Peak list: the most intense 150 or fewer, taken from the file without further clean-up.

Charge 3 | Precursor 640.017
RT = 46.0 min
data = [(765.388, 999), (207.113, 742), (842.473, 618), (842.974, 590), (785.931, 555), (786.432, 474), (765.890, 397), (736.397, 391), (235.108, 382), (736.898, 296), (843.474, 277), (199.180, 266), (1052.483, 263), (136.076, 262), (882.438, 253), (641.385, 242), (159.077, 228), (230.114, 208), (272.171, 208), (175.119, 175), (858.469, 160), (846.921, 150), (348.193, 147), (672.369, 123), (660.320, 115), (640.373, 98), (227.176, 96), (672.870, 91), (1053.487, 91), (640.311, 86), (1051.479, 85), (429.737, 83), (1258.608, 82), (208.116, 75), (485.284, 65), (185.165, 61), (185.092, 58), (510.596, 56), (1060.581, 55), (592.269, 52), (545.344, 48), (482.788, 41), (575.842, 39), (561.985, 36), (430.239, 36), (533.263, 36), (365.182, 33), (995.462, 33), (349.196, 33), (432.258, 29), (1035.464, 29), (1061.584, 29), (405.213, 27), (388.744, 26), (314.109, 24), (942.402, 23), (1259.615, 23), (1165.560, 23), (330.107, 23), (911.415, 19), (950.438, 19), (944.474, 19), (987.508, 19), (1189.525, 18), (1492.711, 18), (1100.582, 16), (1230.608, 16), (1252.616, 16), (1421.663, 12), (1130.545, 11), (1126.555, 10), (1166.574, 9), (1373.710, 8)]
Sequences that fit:
#1 SFLVQSRLEPSELKER (0.99)
Chemical formula: C84H140N24O27
Share of listed intensity explained: 54%
Bond coverage: 9 of 15
Protein: Serine/arginine repetitive matrix protein 2 (Srrm2, Q8BTI8)
Location: 1117-1132
Observed mass: 1917.029 Da
Order not shown by the fragments: S1-F2, S6-L8, P10-E12, K14-E15
Interpreted peaks:
175.12,y1
185.09,internal-PS
207.11,a2
208.12,a2 13C
235.11,b2
348.19,b3
349.20,b3 13C
429.74,y7++
430.24,y7++ 13C
432.26,y3
485.28,internal-QSRL
545.34,y4
561.99,y14+++
672.37,y11++
672.87,y11++ 13C
736.40,y12++
736.90,y12++ 13C
785.93,y13++
786.43,y13++ 13C
842.47,y14++
842.97,y14++ 13C
843.47,y14++ 13C2
858.47,y7
987.51,y8
1060.58,b9
1061.58,b9 13C
1373.71,b12

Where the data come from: The sample was taken from Mus musculus. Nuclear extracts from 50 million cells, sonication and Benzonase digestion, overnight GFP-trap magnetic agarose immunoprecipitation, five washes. The sample: material: nuclear extract; extract: GFP-trap immunoprecipitate. Digestion of the proteins employed trypsin. These are HCD spectra acquired on Q Exactive HF-X.